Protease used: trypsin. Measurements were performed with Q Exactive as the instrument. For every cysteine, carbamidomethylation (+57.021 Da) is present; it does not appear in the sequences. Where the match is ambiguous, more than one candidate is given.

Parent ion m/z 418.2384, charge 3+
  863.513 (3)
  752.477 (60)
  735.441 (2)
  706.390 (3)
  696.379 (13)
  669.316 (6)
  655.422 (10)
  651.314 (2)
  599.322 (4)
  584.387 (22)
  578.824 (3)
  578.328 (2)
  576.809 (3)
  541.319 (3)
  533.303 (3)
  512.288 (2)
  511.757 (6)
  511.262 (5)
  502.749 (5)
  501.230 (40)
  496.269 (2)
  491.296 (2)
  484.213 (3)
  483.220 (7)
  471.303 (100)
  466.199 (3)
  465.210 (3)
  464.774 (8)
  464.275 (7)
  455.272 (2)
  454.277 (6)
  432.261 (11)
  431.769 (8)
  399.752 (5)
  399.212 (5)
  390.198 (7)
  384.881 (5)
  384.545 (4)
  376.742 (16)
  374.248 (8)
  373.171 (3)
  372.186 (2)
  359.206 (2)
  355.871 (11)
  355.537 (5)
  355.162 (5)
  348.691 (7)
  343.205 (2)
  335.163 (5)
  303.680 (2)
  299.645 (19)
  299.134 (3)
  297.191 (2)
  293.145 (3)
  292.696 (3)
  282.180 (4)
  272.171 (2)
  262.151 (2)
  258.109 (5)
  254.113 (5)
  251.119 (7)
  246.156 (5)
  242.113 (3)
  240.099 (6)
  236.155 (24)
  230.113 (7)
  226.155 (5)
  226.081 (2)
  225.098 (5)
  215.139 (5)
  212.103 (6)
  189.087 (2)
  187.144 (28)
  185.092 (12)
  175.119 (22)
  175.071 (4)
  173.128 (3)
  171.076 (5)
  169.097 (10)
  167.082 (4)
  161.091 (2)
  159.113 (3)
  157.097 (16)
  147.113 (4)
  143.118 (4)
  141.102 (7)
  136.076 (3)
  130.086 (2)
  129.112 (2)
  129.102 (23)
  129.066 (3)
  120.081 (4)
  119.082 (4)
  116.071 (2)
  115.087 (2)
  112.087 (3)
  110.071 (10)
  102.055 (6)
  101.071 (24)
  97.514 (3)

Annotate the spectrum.
immonium Q	101.071
immonium R-NH3	112.087
immonium R	129.112
PA-CO internal	141.102
a2	157.097
ST-CO internal	161.091
b2-H2O	167.082
PA internal	169.097
ST-H2O internal	171.076
SS internal	175.071
y1	175.119
b2	185.092
ST internal	189.087
TQ-H2O internal	212.103
PK internal	226.155
TQ internal	230.113
y4^2	236.155
y2	246.156
b3-H2O	254.113
PAL internal	282.180
y5^2	292.696
PKA internal	297.191
b4-H2O	355.162
b4	373.171
y3	374.248
y7^2	376.742
y8-NH3^2	432.261
y4-NH3	454.277
y4	471.303
b5-H2O	483.220
y9^2	491.296
b5	501.230
y11^2	578.328
y5	584.387
b7-H2O	651.314
y6	655.422
b7	669.316
y7	752.477
y8-NH3	863.513

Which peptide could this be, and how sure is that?
1. PSSTQPALPKAR, 0.99

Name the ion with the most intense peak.
The ion y4 gives the peak at m/z 471.303; it corresponds to the last 4 residues (PKAR), charge 1+.

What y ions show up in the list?
y1, y2, y3, y4, y5, y6, y7, y9 and y11.

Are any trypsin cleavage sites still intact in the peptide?
1 missed, following K10.

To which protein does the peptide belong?
NADH dehydrogenase [ubiquinone] iron-sulfur protein 7, mitochondrial (NDUFS7, O75251, Homo sapiens), residues 39 to 50.